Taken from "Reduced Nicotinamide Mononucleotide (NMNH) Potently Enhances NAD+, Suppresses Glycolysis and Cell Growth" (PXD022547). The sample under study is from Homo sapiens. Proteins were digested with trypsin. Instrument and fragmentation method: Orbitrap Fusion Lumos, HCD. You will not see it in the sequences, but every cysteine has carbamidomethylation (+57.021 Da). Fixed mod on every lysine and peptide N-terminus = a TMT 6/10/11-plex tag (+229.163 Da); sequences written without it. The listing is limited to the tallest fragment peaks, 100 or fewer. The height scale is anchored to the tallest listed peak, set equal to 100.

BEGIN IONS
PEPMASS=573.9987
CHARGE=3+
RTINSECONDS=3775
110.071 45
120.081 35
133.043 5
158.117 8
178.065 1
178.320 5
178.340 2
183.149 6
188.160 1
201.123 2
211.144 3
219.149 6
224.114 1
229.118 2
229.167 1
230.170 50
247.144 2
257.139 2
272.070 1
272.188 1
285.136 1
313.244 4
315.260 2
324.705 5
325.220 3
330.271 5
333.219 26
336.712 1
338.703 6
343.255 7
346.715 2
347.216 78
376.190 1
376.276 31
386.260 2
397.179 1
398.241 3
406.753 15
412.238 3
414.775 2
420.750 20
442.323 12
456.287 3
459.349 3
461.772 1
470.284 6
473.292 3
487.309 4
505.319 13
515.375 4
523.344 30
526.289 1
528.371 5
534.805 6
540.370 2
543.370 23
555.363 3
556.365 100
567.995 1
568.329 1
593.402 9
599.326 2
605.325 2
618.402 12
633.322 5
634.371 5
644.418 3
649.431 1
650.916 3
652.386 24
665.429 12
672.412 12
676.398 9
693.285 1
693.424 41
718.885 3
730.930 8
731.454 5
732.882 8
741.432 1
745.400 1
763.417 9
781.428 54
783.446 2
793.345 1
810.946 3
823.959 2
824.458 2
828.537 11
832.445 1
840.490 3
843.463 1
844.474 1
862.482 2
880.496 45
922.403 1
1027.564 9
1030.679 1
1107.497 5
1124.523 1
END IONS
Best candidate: LVNHFVEEFK [99%]
Modified residues: only the fixed ones
Chemical formula: C76[13C]8H128N16[15N]2O20
Theoretical neutral mass: 1718.9761 Da
Intensity explained: 72%
Bond coverage: 9 of 9
Taxon: Homo sapiens
Observed mass: 1718.974 Da
Residues whose order the peaks leave open: none
Fragment ions: b3 = 556.365, b4++ = 347.216, y4 = 781.428, cleaved tag = 230.170, immonium H = 110.071, y5 = 880.496, b4 = 693.424, immonium F = 120.081, y1 = 376.276, y2 = 523.344, y3 = 652.386, b5++ = 420.750, a4 = 665.429, b2 = 442.323, b4-NH3 = 676.398, y4-H2O = 763.417, y6 = 1027.564, b1 = 343.255, b4-NH3++ = 338.703, b6++ = 470.284, internal-FV-CO = 219.149, b7++ = 534.805, y3-H2O = 634.371, a3 = 528.371, b5-NH3++ = 412.238, b5 = 840.490, b8++ = 599.326, a1 = 315.260, internal-FV = 247.144, y5-H2O = 862.482, internal-VE = 229.118, internal-VE-CO = 201.123, internal-HF-CO = 257.139, internal-HF = 285.136, prec-NH3+++ = 568.329, b6-NH3++ = 461.772, internal-FVE = 376.190, b7-NH3++ = 526.289, prec-H2O+++ = 567.995